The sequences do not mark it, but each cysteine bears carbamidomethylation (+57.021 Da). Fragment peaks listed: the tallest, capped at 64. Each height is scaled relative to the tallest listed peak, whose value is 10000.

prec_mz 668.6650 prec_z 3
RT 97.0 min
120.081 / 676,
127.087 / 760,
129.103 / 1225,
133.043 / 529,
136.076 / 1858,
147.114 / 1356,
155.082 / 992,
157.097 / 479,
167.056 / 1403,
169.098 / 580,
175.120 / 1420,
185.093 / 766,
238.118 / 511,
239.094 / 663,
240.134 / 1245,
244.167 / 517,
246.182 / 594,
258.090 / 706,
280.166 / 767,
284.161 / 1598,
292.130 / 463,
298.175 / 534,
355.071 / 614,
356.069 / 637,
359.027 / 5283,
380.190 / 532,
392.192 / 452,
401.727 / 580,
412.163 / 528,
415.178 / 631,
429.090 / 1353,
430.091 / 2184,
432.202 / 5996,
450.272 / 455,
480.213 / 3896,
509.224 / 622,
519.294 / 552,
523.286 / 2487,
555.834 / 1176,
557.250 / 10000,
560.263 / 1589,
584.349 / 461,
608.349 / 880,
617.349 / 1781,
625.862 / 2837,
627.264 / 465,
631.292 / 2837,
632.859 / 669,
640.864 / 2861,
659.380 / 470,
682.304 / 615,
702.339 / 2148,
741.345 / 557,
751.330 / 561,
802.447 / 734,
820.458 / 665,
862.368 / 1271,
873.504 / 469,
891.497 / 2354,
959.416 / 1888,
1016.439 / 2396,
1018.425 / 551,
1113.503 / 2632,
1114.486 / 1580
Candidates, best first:
1. SPVPAAPLSAPGPCAAQPCR (prob. 99%)
Formula: C85H138N26O26S2
Calculated monoisotopic mass: 2002.9717 Da
Mass error: +0.7 ppm
Explained intensity: 59%
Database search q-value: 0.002
Specificity: one end was not made by the enzyme
Order taken from the database: S1-P2, P4-A6, P7-S9, P18-C19
Assigned peaks:
mz,ion
175.120,y1
432.202,y3
560.263,y4
631.292,y5
702.339,y6
862.368,y7
959.416,y8
480.213,y8^2+
1016.439,y9
1113.503,y10
557.250,y10^2+
741.345,y14^2+
185.093,b2
284.161,b3
523.286,b6
820.458,b9
891.497,b10
415.178,y3-17
802.447,b9-18
157.097,a2
127.087,PG-28 internal
155.082,PG internal
169.098,PA internal
240.134,PAA internal
258.090,PC internal
280.166,PLS-18 internal
298.175,PLS internal
412.163,PGPC internal
450.272,PAAPL internal
133.043,imm. C(cam)

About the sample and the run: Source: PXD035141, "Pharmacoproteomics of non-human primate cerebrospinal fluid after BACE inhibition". The sample material stems from Macaca mulatta. Conditions of this sample: material: cerebrospinal fluid. Digestion enzyme: trypsin. Fragmentation by HCD; spectra measured on Q Exactive.